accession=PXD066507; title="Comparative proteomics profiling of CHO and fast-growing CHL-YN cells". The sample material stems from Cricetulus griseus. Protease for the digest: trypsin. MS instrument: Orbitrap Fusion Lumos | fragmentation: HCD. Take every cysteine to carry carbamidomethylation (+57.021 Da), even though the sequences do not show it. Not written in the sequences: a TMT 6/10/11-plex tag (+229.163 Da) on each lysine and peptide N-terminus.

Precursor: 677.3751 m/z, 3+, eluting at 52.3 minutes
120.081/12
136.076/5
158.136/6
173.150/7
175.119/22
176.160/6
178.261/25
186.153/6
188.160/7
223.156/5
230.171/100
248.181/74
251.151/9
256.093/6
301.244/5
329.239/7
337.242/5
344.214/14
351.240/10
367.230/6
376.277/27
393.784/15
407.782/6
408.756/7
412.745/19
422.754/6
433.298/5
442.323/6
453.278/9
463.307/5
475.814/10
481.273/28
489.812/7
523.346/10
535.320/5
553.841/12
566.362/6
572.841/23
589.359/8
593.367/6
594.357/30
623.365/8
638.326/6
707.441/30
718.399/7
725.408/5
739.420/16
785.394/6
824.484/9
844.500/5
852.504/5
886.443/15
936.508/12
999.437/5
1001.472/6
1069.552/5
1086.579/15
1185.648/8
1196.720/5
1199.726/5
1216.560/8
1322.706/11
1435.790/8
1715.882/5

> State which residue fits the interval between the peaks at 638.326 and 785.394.
The gap is 147.068, which matches phenylalanine (F), residue mass 147.068.

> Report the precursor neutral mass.
A neutral mass of 2029.103 Da follows from (m/z − 1.00728) × 3.

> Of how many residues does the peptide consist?
It contains 14 residues.

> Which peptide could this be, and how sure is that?
KNISQDTFGTTFGR (99%)

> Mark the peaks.
120.081 imm(F), 175.119 y1, 230.171 cleaved tag, 351.240 b2^2, 407.782 b3^2, 572.841 b6^2, 623.365 b7^2, 638.326 y6, 725.408 b9^2, 785.394 y7, 886.443 y8, 1001.472 y9, 1216.560 y11

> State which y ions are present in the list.
y1, y6, y7, y8, y9 and y11.

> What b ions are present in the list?
b2, b3, b6, b7 and b9.